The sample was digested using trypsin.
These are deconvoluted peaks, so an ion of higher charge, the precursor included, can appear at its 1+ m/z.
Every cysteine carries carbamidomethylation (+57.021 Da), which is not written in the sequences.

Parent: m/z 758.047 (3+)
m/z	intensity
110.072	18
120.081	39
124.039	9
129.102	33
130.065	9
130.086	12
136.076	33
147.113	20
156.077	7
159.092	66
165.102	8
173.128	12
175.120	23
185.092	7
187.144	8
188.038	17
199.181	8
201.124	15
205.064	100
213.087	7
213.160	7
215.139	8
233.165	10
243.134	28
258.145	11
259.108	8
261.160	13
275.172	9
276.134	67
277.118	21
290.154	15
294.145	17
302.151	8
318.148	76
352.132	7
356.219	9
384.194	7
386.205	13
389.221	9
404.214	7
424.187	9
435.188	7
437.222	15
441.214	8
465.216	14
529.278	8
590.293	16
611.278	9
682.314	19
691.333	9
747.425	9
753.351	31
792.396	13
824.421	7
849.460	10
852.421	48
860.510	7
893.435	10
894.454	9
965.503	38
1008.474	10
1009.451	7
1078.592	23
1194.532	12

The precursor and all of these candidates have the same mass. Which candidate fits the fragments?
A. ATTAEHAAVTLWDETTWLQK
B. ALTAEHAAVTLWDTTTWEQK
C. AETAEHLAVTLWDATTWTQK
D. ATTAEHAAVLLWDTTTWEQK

The answer is ATTAEHAAVLLWDTTTWEQK, option D. Matching the b and y ions to the spectrum gives 6 for A, 11 for B, 2 for C and 15 for D.

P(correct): 0.99
Assignments: immonium W (159.092), b9 (852.421), b10 (965.503), y1-H2O (129.102), b8 (753.351), b11 (1078.592), y1 (147.113), b7 (682.314), immonium H (110.072), y4 (590.293), y3-H2O (386.205), y6 (792.396), y1-NH3 (130.086), y9 (1194.532), y2-NH3 (258.145), y8 (1008.474), y7 (893.435), y2 (275.172), b6 (611.278), y5 (691.333), a9 (824.421), y3 (404.214)